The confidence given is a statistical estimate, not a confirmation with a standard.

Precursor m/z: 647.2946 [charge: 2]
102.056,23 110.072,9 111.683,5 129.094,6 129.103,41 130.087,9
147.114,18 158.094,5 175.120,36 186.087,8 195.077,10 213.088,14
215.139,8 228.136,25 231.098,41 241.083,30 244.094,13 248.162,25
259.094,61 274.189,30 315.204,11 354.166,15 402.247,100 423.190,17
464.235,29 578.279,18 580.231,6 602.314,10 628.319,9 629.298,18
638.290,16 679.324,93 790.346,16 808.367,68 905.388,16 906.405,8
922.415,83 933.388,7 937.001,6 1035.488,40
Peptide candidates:
1. EELNETNSETK 99%
Modifications: none | Molecular formula: C51H84N14O25 | Monoisotopic mass: 1292.5732 Da | Mass error: +1.1 ppm | Matched intensity: 68% | Taxon: Enterobacter cloacae | Neutral mass: 1292.575 Da | Order not shown by the fragments: S8-E9
Peak identities: 147.114 y1, 248.162 y2, 464.235 y4, 578.279 y5, 679.324 y6, 808.367 y7, 922.415 y8, 1035.488 y9, 259.094 b2, 129.103 y1-18, 130.087 y1-17, 790.346 y7-18, 905.388 y8-17, 241.083 b2-18, 354.166 b3-18, 102.056 a1, 231.098 a2, 638.290 prec-18^2+, 228.136 int LN, 244.094 int NE

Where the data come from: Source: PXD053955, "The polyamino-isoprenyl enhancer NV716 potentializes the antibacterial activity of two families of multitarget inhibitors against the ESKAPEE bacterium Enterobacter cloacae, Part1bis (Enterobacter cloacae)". The specimen is from Enterobacter cloacae. Protease used: trypsin. Data were collected on Q Exactive Plus. Where isotope peaks gave a fragment's charge, it was converted to its singly charged m/z.